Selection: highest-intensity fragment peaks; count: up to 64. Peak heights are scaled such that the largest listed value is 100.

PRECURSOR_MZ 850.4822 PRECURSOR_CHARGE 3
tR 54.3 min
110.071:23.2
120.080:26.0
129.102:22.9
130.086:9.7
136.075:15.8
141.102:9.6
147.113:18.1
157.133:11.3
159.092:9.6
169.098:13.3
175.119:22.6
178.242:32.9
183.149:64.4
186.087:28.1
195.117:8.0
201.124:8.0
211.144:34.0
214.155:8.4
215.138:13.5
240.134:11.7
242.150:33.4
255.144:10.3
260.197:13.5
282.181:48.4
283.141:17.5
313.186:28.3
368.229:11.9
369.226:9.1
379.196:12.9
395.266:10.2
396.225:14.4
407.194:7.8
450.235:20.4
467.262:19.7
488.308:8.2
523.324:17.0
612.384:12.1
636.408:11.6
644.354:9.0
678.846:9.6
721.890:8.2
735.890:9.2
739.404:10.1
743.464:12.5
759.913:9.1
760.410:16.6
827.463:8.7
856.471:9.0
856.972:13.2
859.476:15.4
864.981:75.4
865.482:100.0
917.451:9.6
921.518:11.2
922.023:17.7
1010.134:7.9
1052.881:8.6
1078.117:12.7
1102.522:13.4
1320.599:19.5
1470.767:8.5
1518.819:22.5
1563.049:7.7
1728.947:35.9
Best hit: ANPIAIQIPIGAEENFKGVVDLIK [0.90]
Modifications: none
Formula: C117H193N29O34
Precursor mass error: -0.7 ppm
Source protein: Elongation factor G (fusA, A0A0S3UJJ2)
Position in protein: 160-183
Protein's organism: Prevotella intermedia
Termini: one end was not made by the enzyme
Residues the ladder does not order: A1-N2, I6-Q7, P9-I10, G11-K17, G18-V20, D21-L22
Fragment assignments:
120.080  F immonium
129.102  y1-H2O
130.086  y1-NH3
147.113  y1
186.087  b2
242.150  int IGA
255.144  a3
260.197  y2
282.181  int PIA
283.141  b3
313.186  int AIQ
368.229  a4
379.196  b4-NH3
395.266  int PIAI
396.225  b4
450.235  b5-NH3
467.262  b5
488.308  y4
523.324  int PIAIQ
636.408  int PIAIQI
743.464  y7
759.913  y14^2+
760.410  y14^2+ isotope
856.471  y16-NH3^2+
856.972  y16-NH3^2+ isotope
864.981  y16^2+
865.482  y16^2+ isotope
921.518  y17^2+
922.023  y17^2+ isotope
1518.819  y14
1728.947  y16

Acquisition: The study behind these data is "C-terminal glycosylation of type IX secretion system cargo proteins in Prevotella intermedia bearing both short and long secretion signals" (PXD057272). Sample organism: Prevotella intermedia ATCC 25611 = DSM 20706. Protease: trypsin. Instrument for these spectra: Orbitrap Fusion Lumos.